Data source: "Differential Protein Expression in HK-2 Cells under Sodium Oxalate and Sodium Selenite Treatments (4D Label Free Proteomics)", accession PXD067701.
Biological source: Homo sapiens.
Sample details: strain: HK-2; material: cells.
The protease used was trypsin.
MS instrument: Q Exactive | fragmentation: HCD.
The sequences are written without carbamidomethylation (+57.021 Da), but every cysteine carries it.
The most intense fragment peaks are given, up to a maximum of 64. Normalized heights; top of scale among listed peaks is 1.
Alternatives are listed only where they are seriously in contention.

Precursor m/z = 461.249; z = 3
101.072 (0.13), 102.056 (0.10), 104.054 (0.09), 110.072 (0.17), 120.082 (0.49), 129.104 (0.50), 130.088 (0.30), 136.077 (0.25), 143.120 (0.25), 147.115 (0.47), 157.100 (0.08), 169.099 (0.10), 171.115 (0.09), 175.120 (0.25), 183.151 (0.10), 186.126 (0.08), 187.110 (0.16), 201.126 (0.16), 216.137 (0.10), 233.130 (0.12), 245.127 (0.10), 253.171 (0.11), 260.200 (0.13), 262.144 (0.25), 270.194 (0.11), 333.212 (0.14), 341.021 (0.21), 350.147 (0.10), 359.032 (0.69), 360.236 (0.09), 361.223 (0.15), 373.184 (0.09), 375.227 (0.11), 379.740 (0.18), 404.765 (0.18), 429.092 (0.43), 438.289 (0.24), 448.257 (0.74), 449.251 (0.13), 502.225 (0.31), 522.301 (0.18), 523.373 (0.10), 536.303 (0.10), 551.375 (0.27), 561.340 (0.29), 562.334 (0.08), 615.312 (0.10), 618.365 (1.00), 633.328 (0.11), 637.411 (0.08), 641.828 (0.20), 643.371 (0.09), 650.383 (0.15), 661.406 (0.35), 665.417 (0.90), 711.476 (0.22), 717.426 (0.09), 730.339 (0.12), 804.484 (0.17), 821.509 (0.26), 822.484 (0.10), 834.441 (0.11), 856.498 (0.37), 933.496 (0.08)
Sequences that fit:
#1 SVWEYVDRLSK, 80%
Assignments:
- imm E, 102.056
- y1-H2O, 129.104
- y1-NH3, 130.088
- imm Y, 136.077
- y1, 147.115
- b2-H2O, 169.099
- b2, 187.110
- y2-H2O, 216.137
- b3, 373.184
- b4, 502.225
- y5, 618.365
- y6, 717.426